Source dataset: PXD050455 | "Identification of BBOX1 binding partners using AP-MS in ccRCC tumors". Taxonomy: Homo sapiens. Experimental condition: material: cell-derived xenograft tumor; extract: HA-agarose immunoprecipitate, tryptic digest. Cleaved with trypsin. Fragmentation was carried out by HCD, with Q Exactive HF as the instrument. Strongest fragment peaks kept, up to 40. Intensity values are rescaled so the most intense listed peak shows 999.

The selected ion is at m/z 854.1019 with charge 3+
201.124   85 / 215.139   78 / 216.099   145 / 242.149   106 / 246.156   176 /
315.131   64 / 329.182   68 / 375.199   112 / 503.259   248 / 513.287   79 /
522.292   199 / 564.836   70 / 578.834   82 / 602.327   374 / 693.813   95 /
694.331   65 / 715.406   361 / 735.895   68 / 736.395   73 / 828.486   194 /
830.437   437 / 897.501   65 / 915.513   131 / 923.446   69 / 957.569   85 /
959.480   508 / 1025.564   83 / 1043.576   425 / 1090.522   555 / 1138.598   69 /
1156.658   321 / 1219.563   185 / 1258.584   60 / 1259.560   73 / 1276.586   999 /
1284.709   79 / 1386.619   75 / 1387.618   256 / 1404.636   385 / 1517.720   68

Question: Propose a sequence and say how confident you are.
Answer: {"KKLETDISQIQGEMEDIVQEAR": "high, 99%"}

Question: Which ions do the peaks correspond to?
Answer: y(2) (246.16), y(3) (375.20), y(4) (503.26), y(5) (602.33), y(7) (830.44), y(8) (959.48), y(9) (1090.52), y(10) (1219.56), y(11) (1276.59), y(12) (1404.64), y(13) (1517.72), b(6) (715.41), b(7) (828.49), b(8) (915.51), b(9) (1043.58), b(9)++ (522.29), b(10) (1156.66), b(10)++ (578.83), b(11) (1284.71), b(13)++ (735.90), b(16)++ (923.45), y(11)-H2O (1258.58), y(11)-NH3 (1259.56), y(12)-NH3 (1387.62), b(8)-H2O (897.50), b(9)-H2O (1025.56), b(9)-H2O++ (513.29), int(IS) (201.12), int(SQ) (216.10), int(QI) (242.15), int(QGE) (315.13), int(ISQ) (329.18), b(13)++ iso1 (736.40)

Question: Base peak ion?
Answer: m/z 1276.586 = y(11); the last 11 residues (GEMEDIVQEAR), charge 1+.

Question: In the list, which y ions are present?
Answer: y2, y3, y4, y5, y7, y8, y9, y10, y11, y12 and y13.

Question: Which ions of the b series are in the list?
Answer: b6, b7, b8, b9, b10, b11, b13 and b16.